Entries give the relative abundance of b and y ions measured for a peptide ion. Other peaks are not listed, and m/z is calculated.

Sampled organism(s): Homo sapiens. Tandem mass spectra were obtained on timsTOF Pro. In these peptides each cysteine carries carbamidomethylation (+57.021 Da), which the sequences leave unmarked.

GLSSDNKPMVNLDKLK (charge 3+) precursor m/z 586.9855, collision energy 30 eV
1143.546 ... 60 "b11"
1057.607 ... 63 "y9"
1029.503 ... 43 "b10"
930.435 ... 66 "b9"
794.922 ... 77 "y14++"
751.406 ... 34 "y13++"
730.446 ... 45 "y6"
707.890 ... 29 "y12++"
702.342 ... 39 "b7"
650.376 ... 66 "y11++"
616.403 ... 59 "y5"
515.255 ... 52 "b10++"
503.319 ... 44 "y4"
388.292 ... 100 "y3"
260.197 ... 66 "y2"
258.145 ... 30 "b3"

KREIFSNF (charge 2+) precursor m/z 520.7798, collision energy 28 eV
875.473 ... 50 "b7"
761.430 ... 100 "b6"
674.398 ... 36 "b5"
527.330 ... 14 "b4"
414.246 ... 81 "b3"
285.203 ... 84 "b2"
280.129 ... 55 "y2"

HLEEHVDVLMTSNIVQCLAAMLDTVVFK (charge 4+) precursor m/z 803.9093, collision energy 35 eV
1495.765 ... 29 "y13"
1460.224 ... 13 "b26++"
1367.706 ... 40 "y12"
1196.577 ... 14 "b21++"
1131.056 ... 100 "b20++"
1094.591 ... 12 "y10"
1072.542 ... 42 "b9"
1060.019 ... 42 "b18++"
1023.554 ... 55 "y9"
1003.477 ... 40 "b17++"
959.458 ... 26 "b8"
952.517 ... 29 "y8"
860.390 ... 74 "b7"
859.433 ... 33 "b15++"
821.477 ... 41 "y7"
809.898 ... 36 "b14++"
753.356 ... 52 "b13++"
745.363 ... 45 "b6"
708.393 ... 62 "y6"
696.335 ... 33 "b12++"
684.357 ... 66 "y12++"
652.819 ... 78 "b11++"
646.294 ... 12 "b5"
602.295 ... 40 "b10++"
593.366 ... 16 "y5"
536.775 ... 58 "b9++"
492.318 ... 22 "y4"
480.233 ... 81 "b8++"
430.698 ... 87 "b7++"
393.250 ... 60 "y3"

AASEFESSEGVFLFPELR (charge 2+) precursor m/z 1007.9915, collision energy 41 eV
1501.685 ... 15 "b14"
1380.716 ... 22 "y12"
1354.616 ... 15 "b13"
1293.684 ... 6 "y11"
1241.532 ... 6 "b12"
1206.652 ... 36 "y10"
1077.609 ... 23 "y9"
1020.588 ... 33 "y8"
938.374 ... 12 "b9"
921.519 ... 29 "y7"
774.451 ... 34 "y6"
661.367 ... 100 "y5"
635.267 ... 15 "b6"
514.298 ... 54 "y4"

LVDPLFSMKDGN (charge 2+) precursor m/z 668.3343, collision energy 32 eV
1146.586 ... 91 "b10"
1123.509 ... 94 "y10"
1008.482 ... 33 "y9"
651.277 ... 100 "y6"
433.204 ... 98 "y4"
328.187 ... 41 "b3"

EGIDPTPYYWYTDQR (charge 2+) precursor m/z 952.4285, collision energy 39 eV
1604.702 ... 71 "y12"
1489.675 ... 16 "y11"
1392.622 ... 100 "y10"
1291.574 ... 15 "y9"
1222.542 ... 35 "b10"
1194.521 ... 15 "y8"
1031.458 ... 32 "y7"
873.399 ... 58 "b8"
868.395 ... 47 "y6"
682.315 ... 34 "y5"
613.283 ... 79 "b6"
519.252 ... 97 "y4"
415.182 ... 92 "b4"
303.178 ... 76 "y2"

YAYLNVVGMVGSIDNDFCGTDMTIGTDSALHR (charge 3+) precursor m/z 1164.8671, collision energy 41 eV
1548.215 ... 25 "y29++"
1491.673 ... 49 "y28++"
1385.117 ... 56 "y26++"
1335.583 ... 35 "y25++"
1307.073 ... 56 "y24++"
1241.552 ... 24 "y23++"
1192.018 ... 38 "y22++"
1167.587 ... 66 "b11"
1110.565 ... 36 "b10"
1011.497 ... 22 "b9"
880.456 ... 59 "b8"
856.427 ... 53 "y8"
823.435 ... 24 "b7"
724.366 ... 40 "b6"
709.341 ... 36 "y13++"
658.817 ... 33 "y12++"
511.255 ... 100 "b4"
398.171 ... 100 "b3"
312.178 ... 60 "y2"

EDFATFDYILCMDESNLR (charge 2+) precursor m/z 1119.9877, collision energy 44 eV
1528.677 ... 22 "y12"
1413.650 ... 19 "y11"
1375.588 ... 23 "b11"
1250.587 ... 9 "y10"
1137.503 ... 40 "y9"
1102.473 ... 24 "b9"
1024.419 ... 32 "y8"
864.388 ... 61 "y7"
826.325 ... 43 "b7"
733.348 ... 22 "y6"
564.230 ... 40 "b5"
489.278 ... 100 "y4"
463.182 ... 40 "b4"
392.145 ... 33 "b3"
288.203 ... 34 "y2"

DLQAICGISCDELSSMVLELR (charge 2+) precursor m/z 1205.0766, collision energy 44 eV
1651.803 ... 64 "y14"
1538.719 ... 11 "y13"
1475.651 ... 33 "b13"
1451.687 ... 12 "y12"
1362.566 ... 12 "b12"
1291.656 ... 28 "y11"
1233.524 ... 53 "b11"
1047.587 ... 54 "y9"
958.466 ... 35 "b9"
934.503 ... 46 "y8"
871.434 ... 65 "b8"
847.471 ... 44 "y7"
760.439 ... 84 "y6"
758.350 ... 52 "b7"
701.329 ... 100 "b6"
629.398 ... 95 "y5"
541.298 ... 81 "b5"
530.330 ... 70 "y4"
428.214 ... 48 "b4"
417.246 ... 86 "y3"
357.177 ... 11 "b3"
288.203 ... 52 "y2"

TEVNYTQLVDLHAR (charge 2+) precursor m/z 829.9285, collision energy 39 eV
1484.738 ... 20 "b13"
1428.759 ... 19 "y12"
1413.701 ... 23 "b12"
1329.691 ... 72 "y11"
1276.642 ... 25 "b11"
1215.648 ... 26 "y10"
1163.558 ... 11 "b10"
1052.585 ... 77 "y9"
1048.531 ... 72 "b9"
951.537 ... 59 "y8"
949.463 ... 30 "b8"
836.378 ... 53 "b7"
823.478 ... 63 "y7"
710.394 ... 75 "y6"
708.320 ... 51 "b6"
611.326 ... 72 "y5"
607.272 ... 33 "b5"
496.299 ... 66 "y4"
444.209 ... 73 "b4"
383.215 ... 100 "y3"
330.166 ... 59 "b3"
231.098 ... 54 "b2"